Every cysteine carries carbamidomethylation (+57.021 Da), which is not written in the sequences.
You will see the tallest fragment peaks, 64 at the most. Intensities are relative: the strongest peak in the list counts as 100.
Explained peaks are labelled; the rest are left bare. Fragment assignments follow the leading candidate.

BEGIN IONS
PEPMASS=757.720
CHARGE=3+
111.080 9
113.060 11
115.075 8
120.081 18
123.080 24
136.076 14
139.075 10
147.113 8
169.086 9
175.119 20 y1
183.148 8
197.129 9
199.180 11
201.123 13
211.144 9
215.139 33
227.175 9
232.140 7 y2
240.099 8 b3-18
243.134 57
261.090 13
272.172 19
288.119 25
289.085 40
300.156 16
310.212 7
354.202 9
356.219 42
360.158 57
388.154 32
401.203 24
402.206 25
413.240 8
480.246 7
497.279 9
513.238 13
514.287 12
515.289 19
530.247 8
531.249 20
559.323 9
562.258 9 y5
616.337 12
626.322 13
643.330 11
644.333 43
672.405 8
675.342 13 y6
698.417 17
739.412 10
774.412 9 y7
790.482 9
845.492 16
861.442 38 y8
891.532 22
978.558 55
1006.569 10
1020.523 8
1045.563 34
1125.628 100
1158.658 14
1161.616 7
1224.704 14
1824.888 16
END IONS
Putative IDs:
1. [+42.0106]-ASGPGLESLVDQTISVITNDGR	0.90
Modified residues: acetylation on the N-terminus | Protein match: U6 snRNA-associated Sm-like protein LSm8 (LOC104238444, A0A1U7XX52) | Precursor neutral mass: 2270.138 Da | Residues the ladder does not order: A1-I14, T18-D20

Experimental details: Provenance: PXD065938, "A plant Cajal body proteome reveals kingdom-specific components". Organism of origin: Nicotiana benthamiana. Recorded for this sample: material: leaf nuclear fractions and isolated Cajal bodies; extract: fluorescence-activated sorted nuclei and particles, crosslink reversed; method: label-free, Orbitrap Exploris 480, top20 HCD; pooled peak list. Enzymatic digestion was performed using trypsin. Peaks come from MaxQuant's processed lists, in which most multiply charged fragments are given as 1+.